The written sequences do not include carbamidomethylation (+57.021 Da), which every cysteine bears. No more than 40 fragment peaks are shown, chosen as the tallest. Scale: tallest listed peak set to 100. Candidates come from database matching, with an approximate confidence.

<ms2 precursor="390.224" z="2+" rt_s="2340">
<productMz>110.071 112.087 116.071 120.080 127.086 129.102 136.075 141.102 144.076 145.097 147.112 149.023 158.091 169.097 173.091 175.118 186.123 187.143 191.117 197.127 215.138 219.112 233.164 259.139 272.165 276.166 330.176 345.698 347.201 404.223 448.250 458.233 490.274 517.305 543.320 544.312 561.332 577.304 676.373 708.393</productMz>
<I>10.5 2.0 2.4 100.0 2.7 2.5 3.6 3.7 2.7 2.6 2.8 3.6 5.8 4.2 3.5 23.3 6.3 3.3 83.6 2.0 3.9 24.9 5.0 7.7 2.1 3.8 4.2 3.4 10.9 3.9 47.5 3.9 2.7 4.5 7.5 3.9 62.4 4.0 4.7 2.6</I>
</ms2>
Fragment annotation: 175.12 is y1 +R | 276.17 is y2 +T | 347.20 is y3 +A | 448.25 is y4 +T | 561.33 is y5 +L | 219.11 is b2 +AF | 158.09 is y1-NH3 | 259.14 is y2-NH3 | 330.18 is y3-NH3 | 543.32 is y5-H2O | 272.17 is y5-H2O^2+ | 345.70 is y6-H2O^2+ | 191.12 is a2 | 145.10 is int(TA-CO) | 173.09 is int(TA) | 187.14 is int(LT-CO) | 197.13 is int(LT-H2O) | 215.14 is int(LT) | 112.09 is immonium R-NH3 | 120.08 is immonium F
Top hit: AFLTATR, probability 99%
Modified residues: none; Elemental formula: C35H58N10O10; Bond coverage: 5 of 6; Order taken from the database: A1-F2

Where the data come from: Protease: trypsin. Tandem mass spectra were obtained on Q Exactive by means of HCD fragmentation.